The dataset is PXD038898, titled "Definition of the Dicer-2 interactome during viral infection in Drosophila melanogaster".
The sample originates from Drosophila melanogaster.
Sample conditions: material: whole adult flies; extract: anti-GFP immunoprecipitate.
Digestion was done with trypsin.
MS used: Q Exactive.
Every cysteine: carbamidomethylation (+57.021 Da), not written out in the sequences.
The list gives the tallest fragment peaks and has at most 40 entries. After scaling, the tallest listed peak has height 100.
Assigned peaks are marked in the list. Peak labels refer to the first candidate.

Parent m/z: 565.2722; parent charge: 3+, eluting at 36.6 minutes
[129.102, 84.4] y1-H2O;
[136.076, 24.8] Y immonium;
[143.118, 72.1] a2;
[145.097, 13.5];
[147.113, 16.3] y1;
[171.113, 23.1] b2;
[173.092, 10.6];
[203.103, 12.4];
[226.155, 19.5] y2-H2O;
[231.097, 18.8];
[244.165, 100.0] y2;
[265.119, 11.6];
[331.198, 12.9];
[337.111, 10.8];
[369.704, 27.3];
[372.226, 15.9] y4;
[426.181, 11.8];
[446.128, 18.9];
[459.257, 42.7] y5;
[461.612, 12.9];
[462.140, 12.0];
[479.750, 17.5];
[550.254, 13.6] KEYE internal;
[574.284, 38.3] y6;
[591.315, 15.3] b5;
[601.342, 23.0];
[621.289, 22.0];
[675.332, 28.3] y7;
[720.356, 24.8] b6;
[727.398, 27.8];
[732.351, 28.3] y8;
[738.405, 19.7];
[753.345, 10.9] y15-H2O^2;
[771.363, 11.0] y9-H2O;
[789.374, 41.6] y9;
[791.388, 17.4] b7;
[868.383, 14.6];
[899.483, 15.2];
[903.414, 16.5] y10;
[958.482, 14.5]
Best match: AVKEYEANGGTDSGAPK
Chance of being right: 0.99
Other possibilities: none found
Formula: C71H112N20O28; Calculated monoisotopic mass: 1692.7955 Da; Matched intensity: 66%; Cleavages seen: 12 of 16; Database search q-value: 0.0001; From protein: High mobility group protein Z (HmgZ, Q06943); Position in protein: 67-83; Organism: Drosophila melanogaster; Stretches of unproven order: A1-V2, K3-Y5, G14-A15